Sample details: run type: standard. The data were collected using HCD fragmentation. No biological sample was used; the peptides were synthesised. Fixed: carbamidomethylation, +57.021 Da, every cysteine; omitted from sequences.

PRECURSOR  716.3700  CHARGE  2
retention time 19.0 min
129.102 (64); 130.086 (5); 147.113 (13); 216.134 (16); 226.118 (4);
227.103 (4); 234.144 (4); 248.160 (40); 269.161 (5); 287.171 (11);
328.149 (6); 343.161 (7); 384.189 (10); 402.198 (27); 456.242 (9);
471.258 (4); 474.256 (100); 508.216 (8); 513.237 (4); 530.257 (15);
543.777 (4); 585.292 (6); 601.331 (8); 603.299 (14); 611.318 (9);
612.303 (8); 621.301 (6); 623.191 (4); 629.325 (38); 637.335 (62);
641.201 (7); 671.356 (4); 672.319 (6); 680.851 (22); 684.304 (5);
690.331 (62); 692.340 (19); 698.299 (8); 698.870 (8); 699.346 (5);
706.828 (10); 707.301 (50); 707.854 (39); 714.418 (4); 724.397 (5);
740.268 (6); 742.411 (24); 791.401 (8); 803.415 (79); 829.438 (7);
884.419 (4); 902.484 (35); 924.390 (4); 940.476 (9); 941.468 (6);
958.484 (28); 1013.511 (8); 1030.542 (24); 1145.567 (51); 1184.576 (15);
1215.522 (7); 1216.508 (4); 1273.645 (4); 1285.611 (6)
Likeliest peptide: ASKDQVLSEPETK [0.99]
Formula: C60H102N16O24 | Precursor mass error: +0.1 ppm | Intensity explained: 82% | Bonds covered: 11 of 12 | Observed mass: 1430.725 Da | Order taken from the database: P10-E11
Peak labels: 474.256 y4, 803.415 y7, 129.102 y1-H2O, 637.335 y11^2, 690.331 y6, 1145.567 y10, 248.160 y2, 707.854 precursor-NH3^2, 629.325 b6, 902.484 y8, 958.484 b9, 402.198 b4, 742.411 b7, 1030.542 y9, 680.851 y12^2, 216.134 internal-SK, 1184.576 b11, 530.257 b5, 603.299 y5, 147.113 y1, 287.171 b3, 384.189 b4-H2O, 940.476 b9-H2O, 611.318 b6-H2O, 456.242 y4-H2O, 612.303 b6-NH3, 601.331 a6, 1013.511 y9-NH3, 829.438 b8, 343.161 internal-DQV, 328.149 internal-PET, 585.292 y5-H2O, 672.319 y6-H2O, 724.397 b7-H2O, 269.161 b3-H2O, 130.086 y1-NH3, 227.103 internal-EP, 714.418 a7, 471.258 internal-KDQV